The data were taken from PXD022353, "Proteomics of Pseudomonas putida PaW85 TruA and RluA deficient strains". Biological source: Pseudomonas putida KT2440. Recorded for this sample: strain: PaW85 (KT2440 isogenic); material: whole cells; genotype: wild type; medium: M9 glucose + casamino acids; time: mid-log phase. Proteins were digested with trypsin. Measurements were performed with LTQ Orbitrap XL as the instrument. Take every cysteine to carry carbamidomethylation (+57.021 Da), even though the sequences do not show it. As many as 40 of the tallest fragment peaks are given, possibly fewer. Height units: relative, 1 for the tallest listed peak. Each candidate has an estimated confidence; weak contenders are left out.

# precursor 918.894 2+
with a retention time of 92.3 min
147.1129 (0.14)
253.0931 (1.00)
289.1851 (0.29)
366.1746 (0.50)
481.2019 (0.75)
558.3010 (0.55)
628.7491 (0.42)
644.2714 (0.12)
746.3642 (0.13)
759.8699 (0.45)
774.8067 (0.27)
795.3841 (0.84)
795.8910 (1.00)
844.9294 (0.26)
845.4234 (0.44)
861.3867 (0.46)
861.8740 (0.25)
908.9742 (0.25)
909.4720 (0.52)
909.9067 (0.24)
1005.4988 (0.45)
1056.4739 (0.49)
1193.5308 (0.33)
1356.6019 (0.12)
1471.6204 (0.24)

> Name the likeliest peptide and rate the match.
DHLDYHGSMEAYEAAK (prob. 99%)

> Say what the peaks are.
y1 (147.1129), y3 (289.1851), y10 (1056.4739), y11 (1193.5308), y12 (1356.6019), y13 (1471.6204), y15++ (861.3867), b2 (253.0931), b3 (366.1746), b4 (481.2019), b5 (644.2714), b11++ (628.7491), b13++ (774.8067), precursor-H2O++ (909.9067)

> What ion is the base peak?
The ion observed at m/z 253.0931 is b2. It represents the first 2 residues (DH), charge 1+.